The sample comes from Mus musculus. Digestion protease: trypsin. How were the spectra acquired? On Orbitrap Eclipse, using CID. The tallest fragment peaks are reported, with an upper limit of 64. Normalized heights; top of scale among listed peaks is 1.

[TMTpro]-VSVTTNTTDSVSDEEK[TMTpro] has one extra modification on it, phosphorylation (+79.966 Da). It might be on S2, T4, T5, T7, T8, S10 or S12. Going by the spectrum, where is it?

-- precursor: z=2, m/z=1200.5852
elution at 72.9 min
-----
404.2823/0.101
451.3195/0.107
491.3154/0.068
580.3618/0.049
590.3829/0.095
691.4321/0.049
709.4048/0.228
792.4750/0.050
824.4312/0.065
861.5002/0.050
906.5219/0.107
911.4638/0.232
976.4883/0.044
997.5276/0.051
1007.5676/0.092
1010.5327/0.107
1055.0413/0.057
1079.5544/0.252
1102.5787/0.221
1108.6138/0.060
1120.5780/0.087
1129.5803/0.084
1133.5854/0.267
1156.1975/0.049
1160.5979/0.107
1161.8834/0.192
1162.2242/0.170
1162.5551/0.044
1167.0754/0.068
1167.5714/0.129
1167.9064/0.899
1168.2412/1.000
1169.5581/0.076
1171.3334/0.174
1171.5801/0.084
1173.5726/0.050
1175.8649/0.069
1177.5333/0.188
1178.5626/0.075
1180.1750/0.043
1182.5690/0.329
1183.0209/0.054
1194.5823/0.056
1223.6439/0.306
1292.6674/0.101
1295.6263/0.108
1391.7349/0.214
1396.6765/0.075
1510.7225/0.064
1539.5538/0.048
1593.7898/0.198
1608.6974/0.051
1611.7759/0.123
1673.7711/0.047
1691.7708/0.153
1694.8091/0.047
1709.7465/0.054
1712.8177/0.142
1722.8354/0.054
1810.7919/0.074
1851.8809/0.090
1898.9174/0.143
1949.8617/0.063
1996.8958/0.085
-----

The modified residue is S10: [TMTpro]-VSVTTNTTDS[Phospho]VSDEEK[TMTpro]. b8 at 1108.6138, y7 at 1177.5333 and b9 at 1223.6439 will fit S10 but will not fit T8. Ion(s) y5 at 911.4638 and y6 at 1010.5327: match for S10, no match for S12. The signal assigned to b7 at 1007.5676, y7 at 1177.5333 and b9 at 1223.6439 is compatible with S10 and not with T7.

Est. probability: 0.99
Identified fragments: b1 404.2823, y1 451.3195, b2 491.3154, y2 580.3618, b3 590.3829, b4 691.4321, y3 709.4048, b5 792.4750, y4 824.4312, b6 906.5219, y5 911.4638, b7 1007.5676, y6 1010.5327, y7-H3PO4 1079.5544, b8 1108.6138, y7 1177.5333, y8-H3PO4 1194.5823, b9 1223.6439, b10-H3PO4 1292.6674, y9-H3PO4 1295.6263, b11-H3PO4 1391.7349, y10-H3PO4 1396.6765, y11-H3PO4 1510.7225, b13-H3PO4 1593.7898, y11 1608.6974, y12-H3PO4 1611.7759, b13-H2O 1673.7711, b13 1691.7708, y12 1709.7465, y13-H3PO4 1712.8177, b14-H3PO4 1722.8354, y13 1810.7919, b15-H3PO4 1851.8809, y15-H3PO4 1898.9174, b15 1949.8617, y15 1996.8958